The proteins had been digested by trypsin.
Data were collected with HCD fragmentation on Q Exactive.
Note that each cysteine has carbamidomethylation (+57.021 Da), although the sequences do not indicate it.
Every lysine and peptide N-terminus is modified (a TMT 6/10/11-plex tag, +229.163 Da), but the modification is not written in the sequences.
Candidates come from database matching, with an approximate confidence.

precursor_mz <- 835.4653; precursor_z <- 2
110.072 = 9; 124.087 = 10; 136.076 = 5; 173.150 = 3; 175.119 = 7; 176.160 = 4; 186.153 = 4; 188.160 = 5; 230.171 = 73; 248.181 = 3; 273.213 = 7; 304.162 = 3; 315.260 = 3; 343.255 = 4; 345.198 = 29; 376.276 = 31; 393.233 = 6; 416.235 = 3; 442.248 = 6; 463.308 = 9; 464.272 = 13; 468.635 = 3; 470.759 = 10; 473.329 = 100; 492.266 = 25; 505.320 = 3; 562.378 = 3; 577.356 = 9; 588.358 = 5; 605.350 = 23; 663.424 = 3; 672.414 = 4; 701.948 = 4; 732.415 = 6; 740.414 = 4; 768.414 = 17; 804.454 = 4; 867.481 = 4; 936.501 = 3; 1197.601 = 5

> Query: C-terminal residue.
K, lysine.

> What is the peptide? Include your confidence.
DFIYVSQDPK
Match probability: 99%

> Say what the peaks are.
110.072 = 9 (unassigned); 124.087 = 10 (unassigned); 136.076 = 5 (imm Y); 173.150 = 3 (unassigned); 175.119 = 7 (unassigned); 176.160 = 4 (unassigned); 186.153 = 4 (unassigned); 188.160 = 5 (unassigned); 230.171 = 73 (whole tag); 248.181 = 3 (unassigned); 273.213 = 7 (unassigned); 304.162 = 3 (unassigned); 315.260 = 3 (unassigned); 343.255 = 4 (unassigned); 345.198 = 29 (b1); 376.276 = 31 (y1); 393.233 = 6 (unassigned); 416.235 = 3 (unassigned); 442.248 = 6 (unassigned); 463.308 = 9 (unassigned); 464.272 = 13 (a2); 468.635 = 3 (unassigned); 470.759 = 10 (unassigned); 473.329 = 100 (y2); 492.266 = 25 (b2); 505.320 = 3 (unassigned); 562.378 = 3 (unassigned); 577.356 = 9 (a3); 588.358 = 5 (y3); 605.350 = 23 (b3); 663.424 = 3 (unassigned); 672.414 = 4 (unassigned); 701.948 = 4 (unassigned); 732.415 = 6 (unassigned); 740.414 = 4 (a4); 768.414 = 17 (b4); 804.454 = 4 (unassigned); 867.481 = 4 (b5); 936.501 = 3 (b6-H2O); 1197.601 = 5 (b8)

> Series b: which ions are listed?
b1, b2, b3, b4, b5 and b8.

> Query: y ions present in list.
y1, y2 and y3.

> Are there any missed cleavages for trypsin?
No missed cleavages.